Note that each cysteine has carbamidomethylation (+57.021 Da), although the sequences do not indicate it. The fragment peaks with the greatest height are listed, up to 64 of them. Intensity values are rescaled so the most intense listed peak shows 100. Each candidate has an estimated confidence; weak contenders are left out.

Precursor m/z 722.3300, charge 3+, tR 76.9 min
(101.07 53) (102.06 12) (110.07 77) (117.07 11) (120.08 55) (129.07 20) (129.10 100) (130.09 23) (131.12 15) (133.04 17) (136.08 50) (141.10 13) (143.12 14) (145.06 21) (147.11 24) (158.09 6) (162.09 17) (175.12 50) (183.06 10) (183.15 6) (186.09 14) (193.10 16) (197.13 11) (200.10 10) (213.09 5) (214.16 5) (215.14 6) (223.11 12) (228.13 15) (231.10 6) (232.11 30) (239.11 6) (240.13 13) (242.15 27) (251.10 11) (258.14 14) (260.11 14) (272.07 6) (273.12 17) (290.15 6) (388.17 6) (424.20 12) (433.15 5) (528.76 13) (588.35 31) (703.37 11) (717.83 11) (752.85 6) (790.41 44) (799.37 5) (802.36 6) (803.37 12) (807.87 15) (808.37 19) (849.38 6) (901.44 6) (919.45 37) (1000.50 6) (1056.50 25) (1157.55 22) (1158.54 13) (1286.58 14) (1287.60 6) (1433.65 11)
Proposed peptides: {"SGQCVQAFETHESDINSVR picked at isotope +1": 0.90}
Modified residues: only the fixed ones | Elemental formula: C88H138N28O34S | Calculated monoisotopic mass: 2162.9651 Da | Share of listed intensity explained: 58% | Bond coverage: 13 of 18 | Source protein: Guanine nucleotide-binding protein subunit beta-5 (GNB5, O14775) | Taxon: Homo sapiens
Fragment assignments:
Imm-Q 101.07
Imm-E 102.06
Imm-H 110.07
a2 117.07
Imm-F 120.08
Imm-C(cam) 133.04
b2 145.06
y1-NH3 158.09
y1 175.12
GQ internal 186.09
QA internal 200.10
ET-H2O internal 213.09
VQ internal 228.13
ET internal 231.10
CV-CO internal 232.11
TH internal 239.11
CV internal 260.11
b3 273.12
QCV internal 388.17
b4 433.15
y9^2+ 528.76
y5 588.35
y6 703.37
y13^2+ 752.85
y7 790.41
y14-H2O^2+ 807.87
y14-NH3^2+ 808.37
y8-H2O 901.44
y8 919.45
y9 1056.50
y10 1157.55
y11 1286.58
y12 1433.65

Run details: The sample was prepared from Homo sapiens. Enzymatic digestion was performed using trypsin. MS2 fragmentation method: HCD.